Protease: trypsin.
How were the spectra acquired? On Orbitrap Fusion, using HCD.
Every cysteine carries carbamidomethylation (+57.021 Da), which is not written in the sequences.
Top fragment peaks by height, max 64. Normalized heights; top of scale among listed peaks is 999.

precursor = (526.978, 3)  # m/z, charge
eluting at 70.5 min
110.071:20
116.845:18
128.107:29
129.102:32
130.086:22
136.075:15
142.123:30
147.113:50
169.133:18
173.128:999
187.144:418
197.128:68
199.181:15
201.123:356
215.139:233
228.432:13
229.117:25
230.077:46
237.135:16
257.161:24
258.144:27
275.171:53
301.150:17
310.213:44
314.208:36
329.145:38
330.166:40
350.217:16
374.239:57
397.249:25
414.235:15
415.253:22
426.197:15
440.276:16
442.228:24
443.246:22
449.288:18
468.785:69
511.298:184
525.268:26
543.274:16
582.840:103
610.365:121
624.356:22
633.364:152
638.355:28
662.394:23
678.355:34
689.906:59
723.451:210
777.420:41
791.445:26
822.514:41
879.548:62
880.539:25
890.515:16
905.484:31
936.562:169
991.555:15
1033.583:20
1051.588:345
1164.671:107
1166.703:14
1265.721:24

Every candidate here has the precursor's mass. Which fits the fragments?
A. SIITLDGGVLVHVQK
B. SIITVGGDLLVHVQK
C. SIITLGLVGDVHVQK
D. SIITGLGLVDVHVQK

The answer is A. Matched b and y fragment ions: 20 for A, 14 for B, 14 for C and 13 for D.

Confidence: very high, 99%
Peak labels: a2 at 173.128, IT-CO internal at 187.144, b2 at 201.123, y10 at 1051.588, IT internal at 215.139, y6 at 723.451, y4 at 511.298, y9 at 936.562, y12²⁺ at 633.364, y5 at 610.365, y11 at 1164.671, y11²⁺ at 582.840, y9²⁺ at 468.785, IT-H2O internal at 197.128, y8 at 879.548, y13²⁺ at 689.906, y3 at 374.239, y2 at 275.171, y1 at 147.113, DGG internal at 230.077, y7 at 822.514, TLD internal at 330.166, DGGV internal at 329.145, b3 at 314.208, y1-H2O at 129.102, y2-NH3 at 258.144, LD internal at 229.117, b4-H2O at 397.249, y2-H2O at 257.161, y12 at 1265.721, y1-NH3 at 130.086, b4 at 415.253, y12-H2O²⁺ at 624.356, y10-H2O at 1033.583, immonium H at 110.071, VLVH internal at 449.288, LVH internal at 350.217, y8²⁺ at 440.276, VH internal at 237.135